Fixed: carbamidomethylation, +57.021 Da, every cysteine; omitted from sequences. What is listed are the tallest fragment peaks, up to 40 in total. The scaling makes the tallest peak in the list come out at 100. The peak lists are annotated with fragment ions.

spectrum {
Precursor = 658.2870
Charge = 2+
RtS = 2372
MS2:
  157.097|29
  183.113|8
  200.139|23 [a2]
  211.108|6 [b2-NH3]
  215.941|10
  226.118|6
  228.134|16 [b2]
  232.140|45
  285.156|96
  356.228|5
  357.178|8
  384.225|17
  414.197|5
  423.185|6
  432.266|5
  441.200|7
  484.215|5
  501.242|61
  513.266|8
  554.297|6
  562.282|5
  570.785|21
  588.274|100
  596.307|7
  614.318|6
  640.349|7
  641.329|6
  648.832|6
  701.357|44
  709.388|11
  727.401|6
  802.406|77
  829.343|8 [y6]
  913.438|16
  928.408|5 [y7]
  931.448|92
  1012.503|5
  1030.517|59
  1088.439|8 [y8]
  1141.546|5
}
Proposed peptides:
1. NLCVTYEECK	fairly high, 90%
Mods: only the fixed ones
Formula: C54H86N14O20S2
Calculated monoisotopic mass: 1314.5584 Da
Error: +0.8 ppm
Share of listed intensity explained: 8%
Neutral mass: 1314.559 Da
Looks chimeric with: GVQVETISPGDGR/2 at m/z 657.84, with 157.097 -> b2, 232.140 -> y2, 285.156 -> b3, 384.225 -> b4, 501.242 -> y5, 513.266 -> b5, 588.274 -> y6, 614.318 -> b6, 701.357 -> y7, 727.401 -> b7, 802.406 -> y8, 931.448 -> y9, 1030.517 -> y10

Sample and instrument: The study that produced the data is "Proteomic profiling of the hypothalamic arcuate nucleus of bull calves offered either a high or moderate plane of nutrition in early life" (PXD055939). Sample: Bos taurus. Tissue homogenised with beads, protein extracted and digested with the PreOmics iST kit; peptides in 3% acetonitrile/0.1% formic acid analysed by label-free nanoLC-MS/MS on an M-Class UPLC coupled to a Q Exactive HF-X; MaxQuant/Andromeda search. Recorded for this sample: material: hypothalamic arcuate nucleus. Enzyme: trypsin. How were the ions fragmented? By HCD.